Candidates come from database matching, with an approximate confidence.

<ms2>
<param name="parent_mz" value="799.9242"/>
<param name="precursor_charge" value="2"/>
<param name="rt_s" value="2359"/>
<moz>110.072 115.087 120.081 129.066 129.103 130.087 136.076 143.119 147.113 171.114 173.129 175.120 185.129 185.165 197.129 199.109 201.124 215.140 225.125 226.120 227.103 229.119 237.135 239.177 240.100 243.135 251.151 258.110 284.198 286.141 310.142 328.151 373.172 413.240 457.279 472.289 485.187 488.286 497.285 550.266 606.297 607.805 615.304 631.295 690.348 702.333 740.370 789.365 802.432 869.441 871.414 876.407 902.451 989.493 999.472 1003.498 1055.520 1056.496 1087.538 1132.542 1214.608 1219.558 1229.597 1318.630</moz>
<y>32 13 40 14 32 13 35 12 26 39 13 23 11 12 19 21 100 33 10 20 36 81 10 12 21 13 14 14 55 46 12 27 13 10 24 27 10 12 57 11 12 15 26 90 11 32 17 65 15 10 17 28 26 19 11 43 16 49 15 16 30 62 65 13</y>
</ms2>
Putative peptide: EVIAVNQDELGVQGK (0.90)
PTMs: none | Elemental formula: C68H115N19O25 | Mass error: +1.7 ppm | Share of listed intensity explained: 17% | Bonds covered: 6 of 14 | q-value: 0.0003
Fragment matches:
* 201.12 = a2
* 229.12 = b2
* 129.10 = y1-H2O
* 147.11 = y1
* 1087.54 = y10
* 130.09 = y1-NH3
* 488.29 = y5
* 869.44 = b8
* 413.24 = b4
Probably mixed in: ELEQQEYFNPQIADEEREK, 3+, precursor 799.04. Ions: b2 243.14, y5 690.35, y7 876.41, y8 989.49, y10 1214.61

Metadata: Proteolytic enzyme: trypsin. Which fragmentation method? HCD.